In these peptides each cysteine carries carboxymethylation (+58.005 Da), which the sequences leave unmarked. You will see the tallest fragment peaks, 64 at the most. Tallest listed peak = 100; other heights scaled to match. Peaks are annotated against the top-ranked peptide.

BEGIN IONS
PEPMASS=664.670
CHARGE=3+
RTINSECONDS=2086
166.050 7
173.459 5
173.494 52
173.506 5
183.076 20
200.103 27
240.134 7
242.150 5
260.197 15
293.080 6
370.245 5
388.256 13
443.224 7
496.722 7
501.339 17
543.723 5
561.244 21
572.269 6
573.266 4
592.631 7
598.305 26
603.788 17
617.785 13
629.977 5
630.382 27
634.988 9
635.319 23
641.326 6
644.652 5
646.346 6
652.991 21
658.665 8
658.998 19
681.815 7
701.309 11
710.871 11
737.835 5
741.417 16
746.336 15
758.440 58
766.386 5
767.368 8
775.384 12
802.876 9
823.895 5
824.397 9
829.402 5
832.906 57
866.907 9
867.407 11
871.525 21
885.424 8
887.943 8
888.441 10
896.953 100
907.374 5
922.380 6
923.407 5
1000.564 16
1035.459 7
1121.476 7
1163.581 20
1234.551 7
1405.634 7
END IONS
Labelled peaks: y2 at 260.197 | y3 at 388.256 | y4 at 501.339 | y5 at 630.382 | y6 at 758.440 | y7 at 871.525 | y8 at 1000.564 | y10^2 at 646.346 | y11^2 at 710.871 | y13^2 at 832.906 | y14^2 at 896.953 | y14^3 at 598.305 | b2 at 200.103 | b4 at 443.224 | b5 at 572.269 | b6 at 701.309 | b7 at 829.402 | b8^2 at 496.722 | b9 at 1121.476 | b9^2 at 561.244 | b10 at 1234.551 | b10^2 at 617.785 | b11^2 at 681.815 | b12^2 at 746.336 | b13^2 at 802.876 | b14^2 at 866.907 | y3-H2O at 370.245 | y6-NH3 at 741.417 | y12-H2O^2 at 766.386 | y13-H2O^2 at 823.895 | y13-NH3^2 at 824.397 | y14-H2O^2 at 887.943 | y14-NH3^2 at 888.441 | b2-NH3 at 183.076 | p-H2O^3 at 658.665 | p-NH3^3 at 658.998 | internal IQ at 242.150 | internal M[Dioxidation]E at 293.080 | b14^2 iso1 at 867.407
Call: AQKDEEKM[Dioxidation]EIQEIQLK
Confidence: fairly high
Modifications: dioxidation on M8 | Calculated mass: 1990.9881 Da | Backbone bonds with an ion: 13 of 15 | Stretches of unproven order: A1-Q2, L15-K16

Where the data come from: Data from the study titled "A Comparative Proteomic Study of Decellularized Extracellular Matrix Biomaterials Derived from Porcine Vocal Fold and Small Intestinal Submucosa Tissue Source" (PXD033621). The analysed material came from Sus scrofa. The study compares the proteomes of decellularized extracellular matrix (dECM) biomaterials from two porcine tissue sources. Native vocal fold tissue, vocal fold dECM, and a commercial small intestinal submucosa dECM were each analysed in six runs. Recorded for this sample: material: small intestinal submucosa; treatment: decellularized (commercial). Peptides were produced with trypsin as the protease. Mass spectrometer: Orbitrap Fusion.